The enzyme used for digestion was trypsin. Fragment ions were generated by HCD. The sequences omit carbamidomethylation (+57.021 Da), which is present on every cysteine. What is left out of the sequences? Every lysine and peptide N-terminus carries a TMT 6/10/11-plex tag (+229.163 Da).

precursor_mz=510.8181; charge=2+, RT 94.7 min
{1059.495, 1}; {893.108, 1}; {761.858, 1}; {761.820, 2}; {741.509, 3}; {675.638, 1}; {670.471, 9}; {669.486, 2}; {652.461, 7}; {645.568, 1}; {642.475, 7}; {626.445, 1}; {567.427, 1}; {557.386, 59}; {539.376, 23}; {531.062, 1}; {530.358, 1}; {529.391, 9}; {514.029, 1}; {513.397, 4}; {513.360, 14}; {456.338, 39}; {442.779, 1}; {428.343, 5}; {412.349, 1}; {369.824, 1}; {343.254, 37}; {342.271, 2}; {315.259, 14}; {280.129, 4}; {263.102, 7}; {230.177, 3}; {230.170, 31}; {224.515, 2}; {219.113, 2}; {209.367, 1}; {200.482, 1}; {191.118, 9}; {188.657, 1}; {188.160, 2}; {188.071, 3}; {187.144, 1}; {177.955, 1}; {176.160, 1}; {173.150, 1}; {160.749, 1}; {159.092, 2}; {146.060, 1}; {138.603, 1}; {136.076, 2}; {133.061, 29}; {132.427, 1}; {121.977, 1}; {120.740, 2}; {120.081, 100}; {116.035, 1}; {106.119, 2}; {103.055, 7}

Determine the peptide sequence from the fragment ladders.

A precursor at m/z 510.8181 with charge 2+ means a neutral mass of 1019.622 Da.

The b series is read from the N-terminus and starts from a proton (1.007):
b1 343.254: +342.247 = L/I with the terminal +229.16
b2 456.338: +113.084 = L/I
b3 557.386: +101.048 = T
b4 670.471: +113.085 = L/I
b5 741.509: +71.038 = A
Subtracting water and the last b ion from MH+: 261.11 = a gap consistent with F + N

That gives LLTLA[gap 261.11]; these steps do not settle the rest. L is written for L/I.

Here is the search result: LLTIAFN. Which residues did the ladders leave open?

FN weighs 261.111, for the gap of 261.11.
The peptide's calculated mass is 1019.622 Da.

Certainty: 0.98
Assignments: {"116.035": "y1-NH3", "120.081": "immonium F", "133.061": "y1", "191.118": "int. AF-CO", "219.113": "int. AF", "230.170": "tag ion", "263.102": "y2-NH3", "280.129": "y2", "315.259": "a1", "343.254": "b1", "428.343": "a2", "456.338": "b2", "529.391": "a3", "539.376": "b3-H2O", "557.386": "b3", "642.475": "a4", "652.461": "b4-H2O", "670.471": "b4", "741.509": "b5"}